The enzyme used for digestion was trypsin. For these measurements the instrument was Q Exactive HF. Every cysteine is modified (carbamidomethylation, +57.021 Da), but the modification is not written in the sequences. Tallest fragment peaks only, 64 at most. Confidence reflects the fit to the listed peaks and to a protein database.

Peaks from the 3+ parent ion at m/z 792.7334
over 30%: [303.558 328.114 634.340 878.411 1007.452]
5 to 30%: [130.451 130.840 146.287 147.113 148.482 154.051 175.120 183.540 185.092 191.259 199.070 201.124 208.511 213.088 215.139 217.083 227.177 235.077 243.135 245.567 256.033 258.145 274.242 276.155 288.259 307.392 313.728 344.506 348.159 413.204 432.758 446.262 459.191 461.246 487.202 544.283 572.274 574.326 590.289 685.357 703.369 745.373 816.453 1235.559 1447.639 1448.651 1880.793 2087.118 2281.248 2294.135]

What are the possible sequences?
ELSM[Oxidation]IILLPDDIEDESTGLEK
Assignment confidence: secure, 99%

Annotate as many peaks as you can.
147.11 -> y1 | 276.16 -> y2 | 446.26 -> y4 | 634.34 -> y6 | 878.41 -> y8 | 1007.45 -> y9 | 1235.56 -> y11 | 1447.64 -> y13 | 243.14 -> b2 | 590.29 -> b5 | 703.37 -> b6 | 816.45 -> b7 | 258.15 -> y2-18 | 745.37 -> y7-18 | 413.20 -> b4-64 | 459.19 -> b4-18 | 572.27 -> b5-18 | 685.36 -> b6-18 | 215.14 -> a2 | 185.09 -> internal PD-28 | 199.07 -> internal ES-18 | 201.12 -> internal LS | 213.09 -> internal PD | 217.08 -> internal ES | 227.18 -> internal II | 235.08 -> internal SM[Oxidation] | 328.11 -> internal PDD | 348.16 -> internal LSM[Oxidation] | 461.25 -> internal LSM[Oxidation]I | 487.20 -> internal IEDE | 1448.65 -> y13 isotope

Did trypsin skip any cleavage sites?
Zero missed sites.

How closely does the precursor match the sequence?
The calculated value is m/z 792.7295, and the resulting error is +5.0 ppm.

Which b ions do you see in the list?
b2, b5, b6 and b7.